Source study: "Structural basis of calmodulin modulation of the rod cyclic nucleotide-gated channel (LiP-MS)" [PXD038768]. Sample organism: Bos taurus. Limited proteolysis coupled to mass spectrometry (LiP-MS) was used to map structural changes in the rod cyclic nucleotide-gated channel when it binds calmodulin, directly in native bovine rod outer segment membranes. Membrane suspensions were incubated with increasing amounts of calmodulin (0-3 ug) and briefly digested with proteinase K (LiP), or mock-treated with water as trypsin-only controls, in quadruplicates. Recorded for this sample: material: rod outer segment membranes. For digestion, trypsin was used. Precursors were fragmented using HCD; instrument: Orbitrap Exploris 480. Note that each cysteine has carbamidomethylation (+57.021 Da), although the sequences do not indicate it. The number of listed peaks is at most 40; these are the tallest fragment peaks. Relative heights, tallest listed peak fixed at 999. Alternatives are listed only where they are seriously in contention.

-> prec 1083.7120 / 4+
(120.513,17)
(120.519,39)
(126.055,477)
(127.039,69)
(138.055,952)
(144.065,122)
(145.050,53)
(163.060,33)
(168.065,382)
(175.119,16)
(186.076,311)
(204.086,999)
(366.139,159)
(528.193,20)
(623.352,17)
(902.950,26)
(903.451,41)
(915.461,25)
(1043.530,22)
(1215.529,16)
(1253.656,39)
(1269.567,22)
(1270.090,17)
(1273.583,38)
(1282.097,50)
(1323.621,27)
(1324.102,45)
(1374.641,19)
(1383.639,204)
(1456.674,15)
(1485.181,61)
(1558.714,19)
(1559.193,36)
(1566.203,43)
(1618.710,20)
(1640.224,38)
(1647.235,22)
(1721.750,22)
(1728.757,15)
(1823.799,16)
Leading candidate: LDCHHEN(HexNAc4Hex5Fuc1)TTTTPIQYEFSLTR
Estimated confidence: probable
Runners-up: -
Mods: an N-glycan of composition HexNAc4Hex5Fuc1 on N7
Monoisotopic mass: 4330.8204 Da
Error: -0.4 ppm
Intensity explained: 75%
Cleavages seen: 4 of 20
Protein: Thy-1 membrane glycoprotein (THY1, F6QMY2)
Location: 79-99
Precursor neutral mass: 4330.819 Da
Order not shown by the fragments: L1-T11, P12-Q14, Y15-E16, F17-T20
Annotation:
HexNAc fragment	138.055
HexNAc fragment	144.065
HexNAc-2H2O	168.065
y1	175.119
HexNAc-H2O	186.076
HexNAc	204.086
HexHexNAc	366.139
Hex2HexNAc	528.193
y5	623.352
y7	915.461
y10	1253.656
Y0++	1282.097
Y1++	1383.639
Y1+Fuc++	1456.674
Y2++	1485.181
Y3++	1566.203
Y4++	1647.235